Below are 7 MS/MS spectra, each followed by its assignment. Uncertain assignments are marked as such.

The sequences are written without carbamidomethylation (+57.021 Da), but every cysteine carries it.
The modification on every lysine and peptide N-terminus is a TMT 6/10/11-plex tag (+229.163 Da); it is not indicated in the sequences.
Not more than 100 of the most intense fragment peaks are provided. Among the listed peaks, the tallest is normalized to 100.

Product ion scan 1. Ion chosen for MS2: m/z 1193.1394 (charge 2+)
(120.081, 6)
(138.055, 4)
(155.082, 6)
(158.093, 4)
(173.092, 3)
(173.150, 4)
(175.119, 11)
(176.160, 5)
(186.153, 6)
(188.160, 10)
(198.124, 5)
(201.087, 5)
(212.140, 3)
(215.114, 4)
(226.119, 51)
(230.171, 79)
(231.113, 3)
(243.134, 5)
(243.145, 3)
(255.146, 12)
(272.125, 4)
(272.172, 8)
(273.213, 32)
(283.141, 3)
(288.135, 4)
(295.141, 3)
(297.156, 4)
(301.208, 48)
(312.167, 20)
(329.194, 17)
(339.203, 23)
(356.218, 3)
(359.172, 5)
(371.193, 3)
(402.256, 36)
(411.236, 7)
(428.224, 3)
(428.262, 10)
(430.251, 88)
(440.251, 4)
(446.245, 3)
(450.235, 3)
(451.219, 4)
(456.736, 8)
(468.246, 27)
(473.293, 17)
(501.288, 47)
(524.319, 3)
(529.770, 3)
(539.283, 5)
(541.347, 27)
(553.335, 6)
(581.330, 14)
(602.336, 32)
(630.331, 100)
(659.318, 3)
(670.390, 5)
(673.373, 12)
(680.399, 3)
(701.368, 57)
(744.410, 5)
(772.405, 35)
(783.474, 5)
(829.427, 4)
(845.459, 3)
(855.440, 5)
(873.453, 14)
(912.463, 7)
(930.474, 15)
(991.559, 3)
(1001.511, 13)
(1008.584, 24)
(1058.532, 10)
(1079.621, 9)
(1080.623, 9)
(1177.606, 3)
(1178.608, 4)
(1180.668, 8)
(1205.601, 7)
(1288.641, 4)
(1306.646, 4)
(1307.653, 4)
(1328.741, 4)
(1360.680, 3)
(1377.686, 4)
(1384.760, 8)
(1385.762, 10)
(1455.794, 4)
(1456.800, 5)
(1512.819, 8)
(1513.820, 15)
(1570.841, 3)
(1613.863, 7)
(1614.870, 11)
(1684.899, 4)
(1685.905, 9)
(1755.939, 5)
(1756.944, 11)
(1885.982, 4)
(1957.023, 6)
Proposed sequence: AEAEAATGAGFTAPQIELVGPR
Estimated confidence: weak
Not ruled out: AEAEAATGAGFTAPQLELVGPR (weak)
I/L variants: identical fragment masses.
Fragment annotation (first sequence): 120.081 imm. F; 155.082 internal GP; 158.093 y1-NH3; 173.092 internal AT; 175.119 y1; 198.124 internal PQ-CO; 201.087 internal EA; 226.119 internal PQ; 230.171 cleaved tag; 243.134 internal IE; 255.146 y2-NH3; 272.125 internal AEA; 272.172 y2; 273.213 a1; 297.156 internal APQ; 301.208 b1; 312.167 y3-NH3; 329.194 y3; 339.203 internal PQI; 356.218 internal IEL; 371.193 internal QIE; 402.256 a2; 411.236 y4-NH3; 428.262 y4; 430.251 b2; 468.246 internal PQIE; 473.293 a3; 501.288 b3; 524.319 y5-NH3; 541.347 y5; 581.330 internal PQIEL; 602.336 a4; 630.331 b4; 670.390 y6; 673.373 a5; 680.399 internal PQIELV; 701.368 b5; 744.410 a6; 772.405 b6; 783.474 y7; 845.459 a7; 855.440 b7-H2O; 873.453 b7; 912.463 b8-H2O; 930.474 b8; 991.559 y9-NH3; 1001.511 b9; 1008.584 y9; 1058.532 b10; 1079.621 y10; 1080.623 y10 isotope; 1177.606 a11; 1178.608 a11 isotope; 1180.668 y11; 1205.601 b11; 1288.641 b12-H2O; 1306.646 b12; 1307.653 b12 isotope; 1377.686 b13; 1384.760 y13; 1385.762 y13 isotope; 1455.794 y14; 1456.800 y14 isotope; 1512.819 y15; 1513.820 y15 isotope; 1613.863 y16; 1614.870 y16 isotope; 1684.899 y17; 1755.939 y18

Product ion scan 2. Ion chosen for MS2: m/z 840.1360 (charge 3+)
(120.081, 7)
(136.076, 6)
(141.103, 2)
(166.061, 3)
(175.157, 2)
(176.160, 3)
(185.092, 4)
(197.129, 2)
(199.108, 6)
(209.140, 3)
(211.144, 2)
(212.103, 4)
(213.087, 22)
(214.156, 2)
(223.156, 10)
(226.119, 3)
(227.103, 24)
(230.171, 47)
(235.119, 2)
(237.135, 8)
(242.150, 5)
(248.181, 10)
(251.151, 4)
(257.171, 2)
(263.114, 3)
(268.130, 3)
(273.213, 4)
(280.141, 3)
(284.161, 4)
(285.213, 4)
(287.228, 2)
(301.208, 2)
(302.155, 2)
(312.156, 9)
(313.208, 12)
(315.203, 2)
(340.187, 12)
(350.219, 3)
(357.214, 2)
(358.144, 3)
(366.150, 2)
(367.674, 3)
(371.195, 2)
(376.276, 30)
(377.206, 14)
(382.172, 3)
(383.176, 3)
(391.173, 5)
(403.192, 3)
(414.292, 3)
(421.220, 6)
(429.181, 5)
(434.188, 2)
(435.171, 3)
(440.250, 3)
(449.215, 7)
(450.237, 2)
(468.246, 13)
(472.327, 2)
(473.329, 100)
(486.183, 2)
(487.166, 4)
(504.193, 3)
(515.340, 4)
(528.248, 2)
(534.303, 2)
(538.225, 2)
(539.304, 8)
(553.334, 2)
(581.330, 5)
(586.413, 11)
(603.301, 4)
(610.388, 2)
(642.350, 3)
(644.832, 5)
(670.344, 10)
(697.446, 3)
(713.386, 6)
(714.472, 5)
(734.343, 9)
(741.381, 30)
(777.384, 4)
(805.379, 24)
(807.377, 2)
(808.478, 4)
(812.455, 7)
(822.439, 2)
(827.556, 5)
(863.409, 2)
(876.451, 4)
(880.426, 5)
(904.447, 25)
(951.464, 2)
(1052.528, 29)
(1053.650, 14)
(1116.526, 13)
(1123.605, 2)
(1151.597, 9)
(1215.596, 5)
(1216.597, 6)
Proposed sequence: M[Oxidation]PEMAVPDVHLPELQLPK
Estimated confidence: very strong
Fragment annotation: 230.171 cleaved tag; 302.155 internal MAV; 312.156 internal VPD; 340.187 internal LPE; 350.219 internal VHL; 358.144 internal PEM; 371.195 internal ELQ; 376.276 y1; 377.206 b1; 429.181 internal PEMA; 449.215 internal PDVH; 468.246 internal PELQ; 473.329 y2; 528.248 internal PEMAV; 539.304 b3-CH4SO; 581.330 internal PELQL; 586.413 y3; 603.301 b3; 670.344 b4-CH4SO; 697.446 y4-NH3; 714.472 y4; 734.343 b4; 741.381 b5-CH4SO; 777.384 a5; 805.379 b5; 827.556 y5; 876.451 a6; 904.447 b6; 1052.528 b8-CH4SO; 1053.650 y7; 1116.526 b8; 1151.597 b9-CH4SO; 1215.596 b9; 1216.597 b9 isotope

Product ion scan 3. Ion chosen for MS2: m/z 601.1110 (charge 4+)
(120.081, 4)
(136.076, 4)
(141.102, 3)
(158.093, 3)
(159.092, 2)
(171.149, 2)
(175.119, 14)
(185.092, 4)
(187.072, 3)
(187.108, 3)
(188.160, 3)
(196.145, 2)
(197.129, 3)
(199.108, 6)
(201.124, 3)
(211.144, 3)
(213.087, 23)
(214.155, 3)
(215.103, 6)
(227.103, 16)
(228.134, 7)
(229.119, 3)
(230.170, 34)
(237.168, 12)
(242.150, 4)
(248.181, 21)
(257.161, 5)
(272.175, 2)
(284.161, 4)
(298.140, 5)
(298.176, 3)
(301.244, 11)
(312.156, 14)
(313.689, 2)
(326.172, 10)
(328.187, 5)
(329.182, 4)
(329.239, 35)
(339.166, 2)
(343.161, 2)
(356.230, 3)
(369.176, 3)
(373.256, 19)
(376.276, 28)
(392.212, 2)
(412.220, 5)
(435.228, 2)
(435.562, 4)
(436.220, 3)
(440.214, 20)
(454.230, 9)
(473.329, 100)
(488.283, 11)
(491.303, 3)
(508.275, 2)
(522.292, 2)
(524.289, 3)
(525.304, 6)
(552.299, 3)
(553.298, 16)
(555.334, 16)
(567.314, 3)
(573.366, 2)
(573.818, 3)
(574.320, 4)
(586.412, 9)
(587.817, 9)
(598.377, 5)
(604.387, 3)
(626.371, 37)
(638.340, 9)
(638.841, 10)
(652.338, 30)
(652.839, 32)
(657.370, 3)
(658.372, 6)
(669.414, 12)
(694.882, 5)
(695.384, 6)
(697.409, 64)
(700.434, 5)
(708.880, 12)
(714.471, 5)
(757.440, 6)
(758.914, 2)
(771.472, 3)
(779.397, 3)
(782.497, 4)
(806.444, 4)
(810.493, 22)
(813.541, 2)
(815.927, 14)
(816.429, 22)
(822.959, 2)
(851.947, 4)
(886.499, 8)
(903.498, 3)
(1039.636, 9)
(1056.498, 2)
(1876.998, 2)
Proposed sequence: VPEAAIPDVQLPEVQLPK
Estimated confidence: very strong
Fragment annotation: 230.170 cleaved tag; 237.168 y2^2; 298.140 internal PEA; 301.244 a1; 312.156 internal PDV; 326.172 internal IPD; 329.239 b1; 343.161 internal DVQ; 369.176 internal PEAA; 376.276 y1; 440.214 internal PDVQ; 454.230 internal PEVQ; 473.329 y2; 553.298 internal PDVQL; 555.334 b3; 567.314 internal PEVQL; 586.412 y3; 598.377 a4; 626.371 b4; 669.414 a5; 697.409 b5; 714.471 y4; 782.497 a6; 810.493 b6; 813.541 y5; 1039.636 y7

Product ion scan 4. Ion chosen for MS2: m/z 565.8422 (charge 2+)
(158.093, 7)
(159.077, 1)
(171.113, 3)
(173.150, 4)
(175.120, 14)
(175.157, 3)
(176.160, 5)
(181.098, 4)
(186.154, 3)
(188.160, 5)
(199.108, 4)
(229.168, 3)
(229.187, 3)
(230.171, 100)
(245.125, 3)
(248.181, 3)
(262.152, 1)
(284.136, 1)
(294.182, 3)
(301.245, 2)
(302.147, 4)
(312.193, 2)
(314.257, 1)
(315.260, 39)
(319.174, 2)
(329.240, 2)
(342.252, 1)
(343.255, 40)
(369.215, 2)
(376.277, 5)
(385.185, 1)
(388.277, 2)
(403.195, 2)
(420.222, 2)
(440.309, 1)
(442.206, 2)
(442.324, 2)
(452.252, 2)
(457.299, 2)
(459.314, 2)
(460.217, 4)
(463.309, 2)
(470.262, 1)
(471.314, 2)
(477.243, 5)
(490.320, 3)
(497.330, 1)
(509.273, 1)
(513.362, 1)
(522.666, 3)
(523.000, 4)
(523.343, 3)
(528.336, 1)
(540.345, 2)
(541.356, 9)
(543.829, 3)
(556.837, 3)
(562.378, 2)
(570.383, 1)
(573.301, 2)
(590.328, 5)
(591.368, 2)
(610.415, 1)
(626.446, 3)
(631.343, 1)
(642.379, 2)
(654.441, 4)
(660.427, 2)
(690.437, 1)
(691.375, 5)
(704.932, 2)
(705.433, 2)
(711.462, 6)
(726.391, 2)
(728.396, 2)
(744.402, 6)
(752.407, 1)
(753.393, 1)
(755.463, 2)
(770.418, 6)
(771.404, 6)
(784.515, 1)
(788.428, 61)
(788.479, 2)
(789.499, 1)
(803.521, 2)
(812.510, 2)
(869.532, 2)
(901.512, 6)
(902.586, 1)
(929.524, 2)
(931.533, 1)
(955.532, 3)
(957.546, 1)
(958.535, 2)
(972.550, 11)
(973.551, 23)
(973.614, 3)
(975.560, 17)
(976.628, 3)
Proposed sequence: LPTLGTGSR
Estimated confidence: very strong
Fragment annotation: 158.093 y1-NH3; 159.077 internal GT; 171.113 internal LG; 175.120 y1; 181.098 internal PT-H2O; 199.108 internal PT; 230.171 cleaved tag; 245.125 y2-NH3; 262.152 y2; 294.182 internal PTL-H2O; 302.147 y3-NH3; 312.193 internal PTL; 315.260 a1; 319.174 y3; 343.255 b1; 369.215 internal PTLG; 403.195 y4-NH3; 420.222 y4; 440.309 b2; 460.217 y5-NH3; 470.262 internal PTLGT; 477.243 y5; 513.362 a3; 523.343 b3-H2O; 541.356 b3; 556.837 precursor-H2O^2; 573.301 y6-NH3; 590.328 y6; 626.446 a4; 654.441 b4; 691.375 y7; 711.462 b5; 770.418 y8-H2O; 771.404 y8-NH3; 784.515 a6; 788.428 y8; 812.510 b6; 869.532 b7

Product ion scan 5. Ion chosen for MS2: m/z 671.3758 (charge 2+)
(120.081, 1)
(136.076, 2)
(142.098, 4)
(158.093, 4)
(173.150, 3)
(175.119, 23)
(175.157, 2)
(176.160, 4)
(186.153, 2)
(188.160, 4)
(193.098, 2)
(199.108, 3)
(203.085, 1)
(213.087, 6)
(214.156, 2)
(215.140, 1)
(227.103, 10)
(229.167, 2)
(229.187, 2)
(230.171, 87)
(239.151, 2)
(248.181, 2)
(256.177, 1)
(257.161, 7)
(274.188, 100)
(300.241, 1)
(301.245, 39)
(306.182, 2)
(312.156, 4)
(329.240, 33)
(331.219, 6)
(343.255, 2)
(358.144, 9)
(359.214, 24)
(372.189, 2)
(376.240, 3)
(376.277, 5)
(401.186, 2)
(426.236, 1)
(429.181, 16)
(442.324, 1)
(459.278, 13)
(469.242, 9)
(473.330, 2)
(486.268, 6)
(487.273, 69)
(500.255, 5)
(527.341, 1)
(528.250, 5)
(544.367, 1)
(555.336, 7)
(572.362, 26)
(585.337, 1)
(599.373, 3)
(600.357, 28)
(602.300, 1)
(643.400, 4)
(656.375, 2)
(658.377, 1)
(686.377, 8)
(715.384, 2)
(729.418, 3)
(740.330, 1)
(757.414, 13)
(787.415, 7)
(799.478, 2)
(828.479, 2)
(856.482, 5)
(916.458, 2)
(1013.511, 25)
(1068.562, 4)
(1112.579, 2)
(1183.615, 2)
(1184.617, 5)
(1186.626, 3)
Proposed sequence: VPEMAVPDVR
Estimated confidence: very strong
Fragment annotation: 158.093 y1-NH3; 175.119 y1; 199.108 internal PE-CO; 203.085 internal MA; 213.087 internal PD; 227.103 internal PE; 230.171 cleaved tag; 256.177 y2-H2O; 257.161 y2-NH3; 274.188 y2; 301.245 a1; 312.156 internal VPD; 329.240 b1; 358.144 internal PEM; 372.189 y3-NH3; 429.181 internal PEMA; 469.242 y4-NH3; 486.268 y4; 527.341 a3; 528.250 internal PEMAV; 555.336 b3; 585.337 y5; 656.375 y6; 658.377 a4; 686.377 b4; 729.418 a5; 757.414 b5; 787.415 y7; 856.482 b6; 916.458 y8; 1013.511 y9; 1068.562 b8

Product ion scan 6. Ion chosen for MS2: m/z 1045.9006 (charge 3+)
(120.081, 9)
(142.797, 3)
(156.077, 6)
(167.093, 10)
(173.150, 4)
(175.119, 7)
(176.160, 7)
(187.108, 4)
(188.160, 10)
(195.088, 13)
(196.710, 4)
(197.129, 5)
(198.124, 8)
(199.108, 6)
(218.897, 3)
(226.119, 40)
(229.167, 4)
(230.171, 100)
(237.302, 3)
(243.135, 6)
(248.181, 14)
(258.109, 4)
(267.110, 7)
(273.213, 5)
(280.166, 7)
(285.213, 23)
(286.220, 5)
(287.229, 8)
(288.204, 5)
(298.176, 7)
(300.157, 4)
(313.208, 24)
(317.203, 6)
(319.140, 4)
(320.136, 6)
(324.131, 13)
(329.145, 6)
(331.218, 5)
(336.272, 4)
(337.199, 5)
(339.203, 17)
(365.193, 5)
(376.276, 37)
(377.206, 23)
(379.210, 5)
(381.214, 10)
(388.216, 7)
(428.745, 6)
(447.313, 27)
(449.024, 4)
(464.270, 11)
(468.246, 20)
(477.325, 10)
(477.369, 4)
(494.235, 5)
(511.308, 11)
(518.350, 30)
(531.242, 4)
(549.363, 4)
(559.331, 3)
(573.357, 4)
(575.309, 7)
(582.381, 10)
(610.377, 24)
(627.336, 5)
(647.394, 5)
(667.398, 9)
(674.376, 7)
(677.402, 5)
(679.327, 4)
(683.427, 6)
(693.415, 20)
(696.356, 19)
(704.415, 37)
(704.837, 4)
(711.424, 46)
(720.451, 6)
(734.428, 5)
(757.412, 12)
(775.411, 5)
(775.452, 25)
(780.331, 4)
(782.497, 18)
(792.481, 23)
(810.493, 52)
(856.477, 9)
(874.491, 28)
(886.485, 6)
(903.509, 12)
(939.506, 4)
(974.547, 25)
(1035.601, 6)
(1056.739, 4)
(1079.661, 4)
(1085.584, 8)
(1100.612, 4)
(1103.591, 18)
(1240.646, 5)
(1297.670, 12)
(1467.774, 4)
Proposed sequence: M[Oxidation]PTVTVPQLELDVGLGHEAQAGEAAK
Estimated confidence: very strong
Fragment annotation: 230.171 cleaved tag; 258.109 internal AGE; 280.166 internal PTV-H2O; 298.176 internal PTV; 324.131 internal GHE; 329.145 internal EAQ; 339.203 internal PQL; 365.193 internal GLGH; 376.276 y1; 377.206 b1; 447.313 y2; 468.246 internal PQLE; 511.308 b3-CH4SO; 518.350 y3; 575.309 b3; 610.377 b4-CH4SO; 647.394 y4; 674.376 b4; 696.356 internal PQLELD; 704.415 y5; 711.424 b5-CH4SO; 757.412 b5-H2O; 775.452 y6; 810.493 b6-CH4SO; 856.477 b6-H2O; 874.491 b6; 886.485 y7-NH3; 903.509 y7; 974.547 y8; 1035.601 b8-CH4SO; 1085.584 y9-H2O; 1103.591 y9; 1240.646 y10; 1297.670 y11; 1467.774 y13

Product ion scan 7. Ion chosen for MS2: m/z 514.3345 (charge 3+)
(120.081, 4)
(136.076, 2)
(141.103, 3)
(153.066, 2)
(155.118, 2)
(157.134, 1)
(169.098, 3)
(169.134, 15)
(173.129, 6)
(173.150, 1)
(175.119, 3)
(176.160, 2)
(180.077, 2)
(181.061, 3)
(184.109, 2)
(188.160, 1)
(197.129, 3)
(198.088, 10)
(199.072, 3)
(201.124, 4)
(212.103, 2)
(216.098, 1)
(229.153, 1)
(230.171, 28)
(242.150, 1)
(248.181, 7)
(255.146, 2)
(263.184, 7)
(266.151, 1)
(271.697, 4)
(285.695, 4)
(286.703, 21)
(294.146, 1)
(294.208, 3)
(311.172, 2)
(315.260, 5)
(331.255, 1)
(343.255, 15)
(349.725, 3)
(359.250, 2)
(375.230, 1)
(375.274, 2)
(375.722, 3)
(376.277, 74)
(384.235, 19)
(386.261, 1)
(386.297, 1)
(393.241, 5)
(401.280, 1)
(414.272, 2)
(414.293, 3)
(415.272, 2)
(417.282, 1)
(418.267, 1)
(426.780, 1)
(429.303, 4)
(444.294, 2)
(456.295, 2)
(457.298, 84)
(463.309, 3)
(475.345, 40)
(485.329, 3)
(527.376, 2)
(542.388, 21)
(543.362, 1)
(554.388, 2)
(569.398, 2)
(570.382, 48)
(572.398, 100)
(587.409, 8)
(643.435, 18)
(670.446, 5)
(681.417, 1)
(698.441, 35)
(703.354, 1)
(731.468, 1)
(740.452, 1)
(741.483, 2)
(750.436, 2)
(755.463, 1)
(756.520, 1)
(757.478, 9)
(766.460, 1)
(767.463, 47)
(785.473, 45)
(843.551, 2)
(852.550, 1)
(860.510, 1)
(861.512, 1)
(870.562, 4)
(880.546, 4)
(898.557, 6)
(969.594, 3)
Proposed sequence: LNIQSLAPVK
Estimated confidence: very strong
Fragment annotation: 141.103 internal AP-CO; 169.098 internal AP; 169.134 internal PV-CO; 173.129 internal SL-CO; 197.129 internal PV; 198.088 internal QS-H2O; 201.124 internal SL; 216.098 internal QS; 230.171 cleaved tag; 242.150 internal IQ; 286.703 y3^2; 315.260 a1; 343.255 b1; 359.250 y1-NH3; 376.277 y1; 429.303 a2; 457.298 b2; 475.345 y2; 542.388 a3; 554.388 y3-H2O; 570.382 b3; 572.398 y3; 643.435 y4; 670.446 a4; 681.417 b4-NH3; 698.441 b4; 756.520 y5; 757.478 a5; 767.463 b5-H2O; 785.473 b5; 843.551 y6; 870.562 a6; 880.546 b6-H2O; 898.557 b6; 969.594 b7

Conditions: The sample was taken from Mus musculus. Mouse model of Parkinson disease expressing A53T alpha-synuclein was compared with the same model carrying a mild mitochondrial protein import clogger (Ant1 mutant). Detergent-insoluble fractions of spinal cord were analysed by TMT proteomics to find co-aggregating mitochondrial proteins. The sample: material: spinal cord, Triton X-100 insoluble fraction; extract: 0.5% Triton X-100 insoluble fraction. For digestion, trypsin was used. The mass spectrometer used for acquisition was Orbitrap Fusion Lumos.